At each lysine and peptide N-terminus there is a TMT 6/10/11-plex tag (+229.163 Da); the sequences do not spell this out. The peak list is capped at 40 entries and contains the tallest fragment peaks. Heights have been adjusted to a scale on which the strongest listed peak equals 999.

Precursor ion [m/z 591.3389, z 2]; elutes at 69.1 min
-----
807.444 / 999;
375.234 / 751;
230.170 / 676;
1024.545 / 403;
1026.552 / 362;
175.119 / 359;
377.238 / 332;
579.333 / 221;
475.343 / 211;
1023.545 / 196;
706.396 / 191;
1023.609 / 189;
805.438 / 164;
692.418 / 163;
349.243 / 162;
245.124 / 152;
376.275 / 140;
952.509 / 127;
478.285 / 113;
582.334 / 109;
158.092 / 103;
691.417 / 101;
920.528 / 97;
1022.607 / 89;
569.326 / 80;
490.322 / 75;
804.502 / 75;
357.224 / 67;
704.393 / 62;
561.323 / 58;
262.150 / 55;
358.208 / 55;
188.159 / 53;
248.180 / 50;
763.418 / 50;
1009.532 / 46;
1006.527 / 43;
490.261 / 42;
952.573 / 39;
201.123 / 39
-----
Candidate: FTTLDLSR (99%)
PTMs: only the fixed ones | Formula: C50[13C]4H89N12[15N]O16 | Mass error: -1.9 ppm | Share of listed intensity explained: 65% | Cleavages seen: 7 of 7 | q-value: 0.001 | Residues whose order the peaks leave open: none
Assigned peaks:
158.092	y1-NH3
175.119	y1
201.123	internal LS
230.170	tag ion
245.124	y2-NH3
262.150	y2
349.243	a1
357.224	y3-H2O
358.208	y3-NH3
375.234	y3
377.238	b1
478.285	b2
490.261	y4
561.323	b3-H2O
579.333	b3
582.334	prec-H2O++
692.418	b4
704.393	y6
805.438	y7
807.444	b5
920.528	b6

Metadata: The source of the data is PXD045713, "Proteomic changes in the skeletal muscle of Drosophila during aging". The sample comes from Drosophila melanogaster. Thoraces (50 per sample) homogenised in 8 M urea, LysC/trypsin digestion, TMT 10-plex labelling, pooled, basic pH reverse-phase fractionation, acidic pH C18 nanoLC-MS/MS on Orbitrap Fusion, data-dependent HCD. Sample details: run type: fraction series; strain: w1118; material: thorax (skeletal muscle), male; mixed conditions: age 1 week and 8 weeks; fraction: 3. enzyme=trypsin. How were the spectra acquired? On Orbitrap Fusion, using HCD.